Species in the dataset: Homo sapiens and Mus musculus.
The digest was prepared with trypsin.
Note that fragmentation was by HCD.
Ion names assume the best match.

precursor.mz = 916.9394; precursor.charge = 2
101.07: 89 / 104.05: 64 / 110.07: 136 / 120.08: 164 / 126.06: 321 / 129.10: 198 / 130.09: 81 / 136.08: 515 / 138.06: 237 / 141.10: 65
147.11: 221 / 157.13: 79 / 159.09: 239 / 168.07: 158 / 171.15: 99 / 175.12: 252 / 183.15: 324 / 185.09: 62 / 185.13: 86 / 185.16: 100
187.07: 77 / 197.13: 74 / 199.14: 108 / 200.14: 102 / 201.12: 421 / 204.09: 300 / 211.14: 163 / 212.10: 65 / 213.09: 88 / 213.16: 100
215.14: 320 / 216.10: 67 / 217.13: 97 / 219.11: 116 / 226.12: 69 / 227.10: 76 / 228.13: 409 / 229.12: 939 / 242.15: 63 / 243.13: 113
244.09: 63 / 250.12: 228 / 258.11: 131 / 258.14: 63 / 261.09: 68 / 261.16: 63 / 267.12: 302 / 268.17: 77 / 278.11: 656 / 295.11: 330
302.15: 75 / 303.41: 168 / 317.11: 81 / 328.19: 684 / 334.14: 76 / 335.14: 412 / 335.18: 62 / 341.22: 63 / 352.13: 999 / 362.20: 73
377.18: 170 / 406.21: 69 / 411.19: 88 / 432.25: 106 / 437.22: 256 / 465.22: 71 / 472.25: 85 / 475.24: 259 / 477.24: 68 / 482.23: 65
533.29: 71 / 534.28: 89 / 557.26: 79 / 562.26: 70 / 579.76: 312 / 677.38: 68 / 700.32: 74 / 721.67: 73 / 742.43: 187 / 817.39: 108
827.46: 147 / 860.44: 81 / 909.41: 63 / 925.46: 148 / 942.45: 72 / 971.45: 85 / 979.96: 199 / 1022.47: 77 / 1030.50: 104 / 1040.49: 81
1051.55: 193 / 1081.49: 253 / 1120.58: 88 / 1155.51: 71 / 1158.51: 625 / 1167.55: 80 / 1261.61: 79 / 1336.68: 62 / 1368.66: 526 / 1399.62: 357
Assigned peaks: 175.12 = y1 +R | 475.24 = y3 +HY | 817.39 = y6 +NLD | 1158.51 = y9 +PED | 579.76 = y9^2 | 1368.66 = y11 +PI | 295.11 = b2 +YM | 352.13 = b3 +G | 465.22 = b4 +L | 562.26 = b5 +P | 267.12 = a2 | 437.22 = a4 | 534.28 = a5 | 268.17 = int GLP | 104.05 = Imm-M | 110.07 = Imm-H | 136.08 = Imm-Y
Top hit: YMGLPIPEDNLDHYR - 0.99
Mods: none
Molecular formula: C82H121N21O25S
Calculated mass: 1831.8563 Da
Cleavages seen: 8 of 14
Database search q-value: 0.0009
Taxon: Mus musculus